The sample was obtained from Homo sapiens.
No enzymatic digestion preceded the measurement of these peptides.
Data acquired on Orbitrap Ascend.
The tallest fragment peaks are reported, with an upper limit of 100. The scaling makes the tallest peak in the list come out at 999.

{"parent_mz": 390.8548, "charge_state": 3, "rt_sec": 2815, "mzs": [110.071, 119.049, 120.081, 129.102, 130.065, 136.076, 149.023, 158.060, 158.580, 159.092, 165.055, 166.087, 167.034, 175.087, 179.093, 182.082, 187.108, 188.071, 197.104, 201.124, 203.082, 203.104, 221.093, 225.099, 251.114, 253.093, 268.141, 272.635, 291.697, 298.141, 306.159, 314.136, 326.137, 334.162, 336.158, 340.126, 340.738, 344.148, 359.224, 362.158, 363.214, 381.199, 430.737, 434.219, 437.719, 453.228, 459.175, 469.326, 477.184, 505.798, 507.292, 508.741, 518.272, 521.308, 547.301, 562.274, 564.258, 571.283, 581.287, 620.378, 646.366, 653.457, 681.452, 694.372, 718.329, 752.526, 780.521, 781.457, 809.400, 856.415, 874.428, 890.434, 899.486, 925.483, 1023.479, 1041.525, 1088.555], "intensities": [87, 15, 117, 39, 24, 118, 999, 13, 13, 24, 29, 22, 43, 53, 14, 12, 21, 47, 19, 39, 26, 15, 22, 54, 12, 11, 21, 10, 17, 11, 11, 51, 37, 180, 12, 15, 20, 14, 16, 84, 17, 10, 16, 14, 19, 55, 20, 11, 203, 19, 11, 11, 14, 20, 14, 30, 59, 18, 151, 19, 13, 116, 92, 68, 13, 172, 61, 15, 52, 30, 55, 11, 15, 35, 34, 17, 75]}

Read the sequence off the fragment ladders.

For the precursor at m/z 390.8548 in charge state 3+, the neutral mass is 1169.543 Da.

Start at 19.018 (water plus a proton) and follow the y series from the C-terminus:
y1 166.087: +147.069 = F
y3 453.228: +287.141 = possibly M + R, or T + W
y4 581.287: +128.059 = Q
y5 694.372: +113.085 = L/I
y6 809.400: +115.028 = D
Delta mass, final y ion to intact peptide (MH+): 361.15 = a gap that this step does not resolve

b fragments, read from the N-terminus, starting with one proton (1.007):
b2 225.099: +224.092 = possibly H + S
b3 362.158: +137.059 = H
b4 477.184: +115.026 = D
b6 718.329: +241.145 = possibly L/I + Q
b7 874.428: +156.099 = R
Delta mass, final b ion to full peptide (MH+ minus water): 278.11 = possibly F + M

Given the precursor mass, the b ion at 874.428 and the y ion at 166.087 break bonds that are 131.04 apart: M

Together the steps give <224.092>HDLQRMF, with each open stretch written as its mass. L stands for leucine or isoleucine, which have the same mass.

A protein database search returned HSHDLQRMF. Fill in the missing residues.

HS accounts for the 224.092 gap (calc. 224.091).
Calculated mass 1169.540 Da; observed 1169.543 Da.

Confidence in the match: 0.99
Marked peaks: 477.184 is b4, 334.162 is a3, 581.287 is y4, 120.081 is imm F, 110.071 is imm H, 362.158 is b3, 694.372 is y5, 564.258 is y4-NH3, 453.228 is y3, 874.428 is b7, 225.099 is b2, 809.400 is y6, 856.415 is b7-H2O, 166.087 is y1, 459.175 is b4-H2O, 197.104 is a2, 437.719 is b7++, 340.126 is internal-SHD, 344.148 is b3-H2O, 718.329 is b6, 508.741 is y8-NH3++